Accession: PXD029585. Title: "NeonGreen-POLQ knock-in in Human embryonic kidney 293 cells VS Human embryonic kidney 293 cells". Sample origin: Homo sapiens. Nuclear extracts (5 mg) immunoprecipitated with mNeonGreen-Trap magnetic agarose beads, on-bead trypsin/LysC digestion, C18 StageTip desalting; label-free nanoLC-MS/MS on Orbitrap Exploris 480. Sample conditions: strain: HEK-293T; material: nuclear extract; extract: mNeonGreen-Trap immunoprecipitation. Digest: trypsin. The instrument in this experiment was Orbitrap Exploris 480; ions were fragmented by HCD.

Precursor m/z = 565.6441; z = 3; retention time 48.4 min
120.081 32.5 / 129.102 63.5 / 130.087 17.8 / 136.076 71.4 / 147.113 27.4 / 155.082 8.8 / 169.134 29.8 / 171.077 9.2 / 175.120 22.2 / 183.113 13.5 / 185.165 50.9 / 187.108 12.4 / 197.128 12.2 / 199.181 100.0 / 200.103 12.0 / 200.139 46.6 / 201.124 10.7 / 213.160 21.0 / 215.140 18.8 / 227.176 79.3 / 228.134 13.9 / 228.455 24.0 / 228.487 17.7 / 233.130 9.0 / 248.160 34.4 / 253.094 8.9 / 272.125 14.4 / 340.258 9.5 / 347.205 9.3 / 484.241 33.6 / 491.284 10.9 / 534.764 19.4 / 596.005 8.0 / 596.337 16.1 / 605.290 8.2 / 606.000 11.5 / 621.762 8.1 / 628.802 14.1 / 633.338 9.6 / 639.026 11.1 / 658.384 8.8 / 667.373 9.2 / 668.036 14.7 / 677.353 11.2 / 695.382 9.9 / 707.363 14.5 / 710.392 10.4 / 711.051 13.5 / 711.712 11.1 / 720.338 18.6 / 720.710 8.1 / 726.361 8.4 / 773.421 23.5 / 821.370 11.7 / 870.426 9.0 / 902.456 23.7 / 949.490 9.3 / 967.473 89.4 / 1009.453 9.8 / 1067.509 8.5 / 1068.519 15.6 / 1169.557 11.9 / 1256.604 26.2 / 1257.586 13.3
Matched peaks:
129.10 → y1-H2O
130.09 → y1-NH3
136.08 → Y immonium
147.11 → y1
185.17 → internal-IV-CO
187.11 → internal-VS
199.18 → a2
213.16 → internal-IV
227.18 → b2
248.16 → y2
340.26 → b3
484.24 → y8^2+
491.28 → y4
534.76 → y9^2+
605.29 → internal-PYSEK
628.80 → y11^2+
707.36 → y6
726.36 → y13-NH3^2+
870.43 → y7
967.47 → y8
1068.52 → y9
1169.56 → y10
1256.60 → y11
Sequences that fit:
1. LLIVSTTPYSEKDTK (99%)
Mods: none | Formula: C76H127N17O26 | Intensity explained: 56% | Cleavages seen: 11 of 14 | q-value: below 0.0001 | Protein match: RuvB-like 2 (RUVBL2, Q9Y230) | Protein positions: 354-368 | Taxon: Homo sapiens | Observed mass: 1693.910 Da